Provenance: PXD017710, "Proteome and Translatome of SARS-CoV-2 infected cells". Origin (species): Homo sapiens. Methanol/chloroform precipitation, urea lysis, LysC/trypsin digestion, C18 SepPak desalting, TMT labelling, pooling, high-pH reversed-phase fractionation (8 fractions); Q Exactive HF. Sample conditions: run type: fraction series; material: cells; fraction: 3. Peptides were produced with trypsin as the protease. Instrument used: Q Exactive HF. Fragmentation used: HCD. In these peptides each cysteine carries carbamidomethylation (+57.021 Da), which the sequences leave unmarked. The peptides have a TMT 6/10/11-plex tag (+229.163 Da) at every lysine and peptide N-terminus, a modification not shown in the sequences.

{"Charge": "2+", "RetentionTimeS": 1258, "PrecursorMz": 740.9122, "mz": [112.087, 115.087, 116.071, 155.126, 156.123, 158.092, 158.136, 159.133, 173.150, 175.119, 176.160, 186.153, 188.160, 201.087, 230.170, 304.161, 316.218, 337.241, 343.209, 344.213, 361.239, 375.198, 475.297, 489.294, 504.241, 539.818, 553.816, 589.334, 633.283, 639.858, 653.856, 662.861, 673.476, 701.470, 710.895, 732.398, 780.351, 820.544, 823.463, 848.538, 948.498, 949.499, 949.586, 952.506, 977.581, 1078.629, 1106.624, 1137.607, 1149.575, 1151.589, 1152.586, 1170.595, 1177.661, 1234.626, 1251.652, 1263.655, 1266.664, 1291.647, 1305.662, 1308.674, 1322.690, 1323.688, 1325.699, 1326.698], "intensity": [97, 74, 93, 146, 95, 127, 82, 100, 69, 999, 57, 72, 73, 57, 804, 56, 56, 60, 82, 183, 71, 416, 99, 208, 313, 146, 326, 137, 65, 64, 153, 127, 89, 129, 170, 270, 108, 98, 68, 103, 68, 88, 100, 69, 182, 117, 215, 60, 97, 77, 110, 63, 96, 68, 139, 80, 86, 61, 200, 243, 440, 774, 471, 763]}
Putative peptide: NKFEEAER
Est. probability: 0.99
Modified residues: only the fixed ones
Molecular formula: C59[13C]8H107N15[15N]2O20
Calculated monoisotopic mass: 1479.8087 Da
Precursor mass error: +0.7 ppm
Explained intensity: 49%
Residues the ladder does not order: none
Matched peaks: imm(R-NH3) at 112.09; y1-NH3 at 158.09; y1 at 175.12; tag ion at 230.17; y2 at 304.16; a1 at 316.22; b1 at 344.21; y3 at 375.20; b4++ at 489.29; y4 at 504.24; b5++ at 553.82; b6++ at 589.33; y5 at 633.28; b7++ at 653.86; a2 at 673.48; b2 at 701.47; precursor-NH3++ at 732.40; y6 at 780.35; a3 at 820.54; b3 at 848.54; a4 at 949.59; b4 at 977.58; a5 at 1078.63; b5 at 1106.62; y7 at 1137.61; b6 at 1177.66